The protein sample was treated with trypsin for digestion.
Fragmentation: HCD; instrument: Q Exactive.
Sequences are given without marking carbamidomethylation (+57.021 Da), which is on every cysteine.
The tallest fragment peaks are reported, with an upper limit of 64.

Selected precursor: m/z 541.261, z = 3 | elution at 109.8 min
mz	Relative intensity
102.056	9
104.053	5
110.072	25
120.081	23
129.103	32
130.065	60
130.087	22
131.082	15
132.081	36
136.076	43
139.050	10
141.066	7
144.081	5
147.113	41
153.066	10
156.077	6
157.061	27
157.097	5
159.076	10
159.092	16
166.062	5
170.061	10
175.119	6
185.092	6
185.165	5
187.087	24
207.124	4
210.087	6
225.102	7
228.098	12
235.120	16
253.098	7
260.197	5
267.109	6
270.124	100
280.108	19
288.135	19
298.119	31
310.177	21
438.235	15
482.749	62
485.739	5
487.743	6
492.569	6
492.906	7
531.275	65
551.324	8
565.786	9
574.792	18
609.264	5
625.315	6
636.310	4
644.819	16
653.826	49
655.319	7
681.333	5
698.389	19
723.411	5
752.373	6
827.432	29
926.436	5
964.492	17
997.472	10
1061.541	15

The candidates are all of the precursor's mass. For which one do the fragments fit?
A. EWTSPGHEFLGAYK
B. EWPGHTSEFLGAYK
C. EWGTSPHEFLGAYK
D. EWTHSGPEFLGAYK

EWGTSPHEFLGAYK, candidate C. Matched b and y ion counts: 9 for A, 7 for B, 13 for C and 7 for D.

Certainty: very high
Fragment ions:
102.056: a1
110.072: H immonium
120.081: F immonium
129.103: y1-H2O
130.087: y1-NH3
131.082: internal-GT-CO
136.076: Y immonium
141.066: internal-GT-H2O
147.113: y1
157.097: internal-SP-CO
159.076: internal-GT
159.092: W immonium
185.092: internal-SP
207.124: internal-PH-CO
235.120: internal-PH
267.109: internal-HE
288.135: a2
298.119: b2-H2O
310.177: y2
438.235: y4
482.749: y8++
531.275: y9++
551.324: y5
565.786: y10-H2O++
574.792: y10++
625.315: y11++
644.819: y12-H2O++
653.826: y12++
681.333: internal-PHEFLG
698.389: y6
827.432: y7
964.492: y8
1061.541: y9